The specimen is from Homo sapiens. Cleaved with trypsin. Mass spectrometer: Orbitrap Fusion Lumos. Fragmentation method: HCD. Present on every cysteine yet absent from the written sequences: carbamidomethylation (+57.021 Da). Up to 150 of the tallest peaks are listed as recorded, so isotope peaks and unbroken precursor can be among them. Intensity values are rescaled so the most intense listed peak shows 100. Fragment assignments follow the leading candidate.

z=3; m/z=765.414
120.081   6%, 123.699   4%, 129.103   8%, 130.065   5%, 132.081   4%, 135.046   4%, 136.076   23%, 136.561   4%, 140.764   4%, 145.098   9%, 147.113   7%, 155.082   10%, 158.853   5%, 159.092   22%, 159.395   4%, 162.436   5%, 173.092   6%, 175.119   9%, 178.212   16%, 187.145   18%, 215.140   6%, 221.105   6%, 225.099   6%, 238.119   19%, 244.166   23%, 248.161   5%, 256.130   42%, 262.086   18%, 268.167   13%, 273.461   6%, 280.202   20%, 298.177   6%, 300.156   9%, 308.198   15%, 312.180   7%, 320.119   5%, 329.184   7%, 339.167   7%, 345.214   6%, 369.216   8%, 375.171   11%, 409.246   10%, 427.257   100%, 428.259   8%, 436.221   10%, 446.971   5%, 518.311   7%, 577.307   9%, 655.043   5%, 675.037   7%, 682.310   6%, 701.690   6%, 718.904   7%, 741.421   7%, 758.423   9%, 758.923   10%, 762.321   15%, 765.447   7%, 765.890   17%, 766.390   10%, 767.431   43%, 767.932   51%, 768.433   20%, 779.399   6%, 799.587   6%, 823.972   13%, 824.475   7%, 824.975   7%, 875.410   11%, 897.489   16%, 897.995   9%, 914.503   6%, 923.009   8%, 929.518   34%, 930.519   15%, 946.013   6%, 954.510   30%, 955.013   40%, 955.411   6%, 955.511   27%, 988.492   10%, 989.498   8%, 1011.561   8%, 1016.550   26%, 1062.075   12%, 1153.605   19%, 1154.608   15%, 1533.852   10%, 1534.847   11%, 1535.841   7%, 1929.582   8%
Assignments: 129.103 [y1-H2O] | 145.098 [a2] | 147.113 [y1] | 155.082 [b2-H2O] | 173.092 [b2] | 244.166 [y2] | 256.130 [b3-H2O] | 268.167 [internal LPG] | 298.177 [internal SPL] | 300.156 [internal TTP] | 329.184 [internal TLN] | 345.214 [y3] | 369.216 [b4-H2O] | 375.171 [internal LNM(+15.99)] | 518.311 [internal PGLIH] | 577.307 [y10++] | 718.904 [y13++] | 758.423 [y14-H2O++] | 758.923 [y14-NH3++] | 767.431 [y14++] | 767.932 [y14++ isotope] | 768.433 [y14++ 2nd isotope] | 823.972 [y15++] | 824.475 [y15++ isotope] | 824.975 [y15++ 2nd isotope] | 897.489 [y16++] | 897.995 [y16++ isotope] | 929.518 [y8] | 930.519 [y8 isotope] | 954.510 [y17++] | 955.013 [y17++ isotope] | 955.511 [y17++ 2nd isotope] | 1016.550 [y9] | 1153.605 [y10] | 1154.608 [y10 isotope] | 1533.852 [y14] | 1534.847 [y14 isotope] | 1535.841 [y14 2nd isotope]
Possible peptides: {"ATTLNM(+15.99)LPGLIHSPLICTTPK": "very strong, 99%"}
Mods: oxidation on M6 | Molecular formula: C101H172N26O30S2 | Theoretical neutral mass: 2293.2174 Da | Share of listed intensity explained: 52% | Bond coverage: 12 of 20 | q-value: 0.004 | Organism: Homo sapiens | Termini: one end was not made by the enzyme